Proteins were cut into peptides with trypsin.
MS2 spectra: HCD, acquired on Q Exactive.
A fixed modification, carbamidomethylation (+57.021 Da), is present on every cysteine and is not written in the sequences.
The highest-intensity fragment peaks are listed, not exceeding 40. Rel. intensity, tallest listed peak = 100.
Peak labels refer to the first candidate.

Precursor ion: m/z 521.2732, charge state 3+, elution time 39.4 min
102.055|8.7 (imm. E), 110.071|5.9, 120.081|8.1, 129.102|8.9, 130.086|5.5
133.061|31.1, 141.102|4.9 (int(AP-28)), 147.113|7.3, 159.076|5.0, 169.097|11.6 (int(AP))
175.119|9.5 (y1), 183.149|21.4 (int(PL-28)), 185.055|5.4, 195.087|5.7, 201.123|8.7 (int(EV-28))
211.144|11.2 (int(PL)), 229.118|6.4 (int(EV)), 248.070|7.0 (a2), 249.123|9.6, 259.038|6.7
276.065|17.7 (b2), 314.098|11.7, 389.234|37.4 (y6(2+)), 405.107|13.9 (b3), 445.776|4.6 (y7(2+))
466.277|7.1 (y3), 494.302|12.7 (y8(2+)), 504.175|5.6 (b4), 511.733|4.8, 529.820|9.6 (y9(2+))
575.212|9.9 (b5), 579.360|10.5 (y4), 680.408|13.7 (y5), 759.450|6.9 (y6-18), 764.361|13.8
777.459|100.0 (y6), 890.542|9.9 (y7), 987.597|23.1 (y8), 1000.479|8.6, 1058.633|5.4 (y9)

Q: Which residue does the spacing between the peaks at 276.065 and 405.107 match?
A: The spacing comes out at 129.042. That corresponds to glutamate (E), residue mass 129.043.

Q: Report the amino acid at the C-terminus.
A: Arginine, R.

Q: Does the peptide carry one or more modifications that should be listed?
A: None to report.

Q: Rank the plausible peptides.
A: DCEVAPLPTIYKR
Confidence: confident, 99%

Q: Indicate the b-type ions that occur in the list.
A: b2, b3, b4 and b5.

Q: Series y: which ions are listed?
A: y1, y3, y4, y5, y6, y7, y8 and y9.

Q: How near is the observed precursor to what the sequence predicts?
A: The expected m/z is 521.2729, making the error +0.5 ppm.